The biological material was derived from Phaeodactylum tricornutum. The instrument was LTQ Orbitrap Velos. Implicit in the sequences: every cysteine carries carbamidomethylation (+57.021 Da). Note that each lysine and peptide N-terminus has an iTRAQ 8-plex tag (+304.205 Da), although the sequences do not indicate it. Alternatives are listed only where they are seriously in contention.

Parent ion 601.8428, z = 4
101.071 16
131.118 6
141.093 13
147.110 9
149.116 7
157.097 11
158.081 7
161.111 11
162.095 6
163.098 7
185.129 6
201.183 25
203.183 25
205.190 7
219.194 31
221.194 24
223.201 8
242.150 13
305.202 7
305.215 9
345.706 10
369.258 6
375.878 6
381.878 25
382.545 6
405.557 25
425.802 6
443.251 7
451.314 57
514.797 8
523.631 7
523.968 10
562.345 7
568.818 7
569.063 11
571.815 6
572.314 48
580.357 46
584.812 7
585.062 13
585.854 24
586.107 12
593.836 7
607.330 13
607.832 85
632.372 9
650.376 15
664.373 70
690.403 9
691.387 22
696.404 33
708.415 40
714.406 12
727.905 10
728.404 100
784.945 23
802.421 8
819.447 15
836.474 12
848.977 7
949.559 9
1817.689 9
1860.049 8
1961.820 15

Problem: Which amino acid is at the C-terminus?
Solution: K (lysine).

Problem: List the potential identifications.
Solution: SM(+15.99)GKDALQLQQEK
Estimated confidence: confident

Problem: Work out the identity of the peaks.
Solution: 101.071 -> imm Q, 185.129 -> internal-AL, 242.150 -> internal-LQ, 305.215 -> tag ion, 345.706 -> y3-H2O++, 451.314 -> y1, 514.797 -> b4++, 562.345 -> y2-H2O, 572.314 -> b5++, 580.357 -> y2, 607.832 -> b6++, 664.373 -> b7++, 690.403 -> y3-H2O, 691.387 -> y3-NH3, 708.415 -> y3, 728.404 -> b8++, 784.945 -> b9++, 819.447 -> y4-NH3, 836.474 -> y4, 848.977 -> b10++, 949.559 -> y5

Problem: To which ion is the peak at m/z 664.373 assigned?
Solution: The ion at m/z 664.373 is b7++, corresponding to the first 7 residues (SMGKDAL), charge 2+.

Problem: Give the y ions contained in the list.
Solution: y1, y2, y3, y4 and y5.

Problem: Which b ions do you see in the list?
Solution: b4, b5, b6, b7, b8, b9 and b10.

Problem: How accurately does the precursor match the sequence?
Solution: A theoretical m/z of 601.8463 puts the error at -5.8 ppm.